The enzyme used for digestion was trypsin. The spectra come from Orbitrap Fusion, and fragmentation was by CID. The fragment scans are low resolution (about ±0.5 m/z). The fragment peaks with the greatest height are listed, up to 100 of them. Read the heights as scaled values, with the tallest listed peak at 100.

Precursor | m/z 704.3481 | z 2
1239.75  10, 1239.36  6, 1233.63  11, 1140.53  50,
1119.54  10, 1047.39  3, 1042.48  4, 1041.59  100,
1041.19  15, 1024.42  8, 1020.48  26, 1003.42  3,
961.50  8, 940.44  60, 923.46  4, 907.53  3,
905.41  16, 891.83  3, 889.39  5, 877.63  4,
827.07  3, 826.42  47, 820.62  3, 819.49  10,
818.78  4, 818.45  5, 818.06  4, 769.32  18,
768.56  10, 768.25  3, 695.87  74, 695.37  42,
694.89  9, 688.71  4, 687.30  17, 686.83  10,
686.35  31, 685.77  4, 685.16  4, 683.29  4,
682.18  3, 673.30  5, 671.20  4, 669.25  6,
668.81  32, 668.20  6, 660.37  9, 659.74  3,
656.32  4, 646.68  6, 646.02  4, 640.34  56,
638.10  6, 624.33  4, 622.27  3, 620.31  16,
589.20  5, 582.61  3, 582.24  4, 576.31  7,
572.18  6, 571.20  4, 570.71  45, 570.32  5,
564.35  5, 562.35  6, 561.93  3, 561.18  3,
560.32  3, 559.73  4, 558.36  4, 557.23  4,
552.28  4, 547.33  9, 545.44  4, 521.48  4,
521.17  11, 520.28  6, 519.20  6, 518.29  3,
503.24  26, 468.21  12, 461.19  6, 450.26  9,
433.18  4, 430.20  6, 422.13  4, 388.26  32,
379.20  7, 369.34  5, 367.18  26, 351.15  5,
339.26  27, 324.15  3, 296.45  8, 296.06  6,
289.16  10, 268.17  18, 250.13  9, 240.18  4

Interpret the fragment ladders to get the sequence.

From precursor m/z 704.3481 and charge 2+, the neutral mass comes to 1406.682 Da.

y-ion ladder, read starting at the C-terminus, from H2O plus a proton (19.018):
y2 289.16: +270.14 = possibly N + R
y3 388.26: +99.10 = V
y4 503.24: +114.98 = D
y5 640.34: +137.10 = H
y6 769.32: +128.98 = E
y7 826.42: +57.10 = G
y8 940.44: +114.02 = N
y9 1041.59: +101.15 = T
y10 1140.53: +98.94 = V
y11 1239.75: +99.22 = V
Delta (MH+ - last y): 167.94 = possibly A + P

The b series goes from the N-terminus, and its starting value is a proton (1.007):
b ion 268.17: +267.16 = an unresolved gap
b ion 367.18: +99.01 = V
b ion 468.21: +101.03 = T
b ion 582.24: +114.03 = N
b ion 905.41: +323.17 = possibly C(+57.02) + Y, or H + W
b ion 1020.48: +115.07 = D
b ion 1119.54: +99.06 = V
b ion 1233.63: +114.09 = N
Beyond the last b ion, up to the whole peptide (MH+, less water): 156.05 = R

Partial sequence: [167.94 Da]VVTNGEHDVNR.

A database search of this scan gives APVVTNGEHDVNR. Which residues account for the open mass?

AP accounts for the 167.94 gap (calc. 168.090).
The peptide's calculated mass is 1406.690 Da.

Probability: 0.99
Peak assignments:
240.18 a3
250.13 b3-H2O
268.17 b3
289.16 y2
339.26 a4
367.18 b4
388.26 y3
450.26 b5-H2O
468.21 b5
503.24 y4
521.17 y9^2+
564.35 b6-H2O
570.71 y10^2+
582.24 b6
620.31 y11^2+
640.34 y5
668.81 y12^2+
695.37 precursor-H2O^2+
769.32 y6
826.42 y7
905.41 b9
923.46 y8-NH3
940.44 y8
1003.42 b10-NH3
1020.48 b10
1024.42 y9-NH3
1041.59 y9
1042.48 y9 iso1
1119.54 b11
1140.53 y10
1233.63 b12
1239.75 y11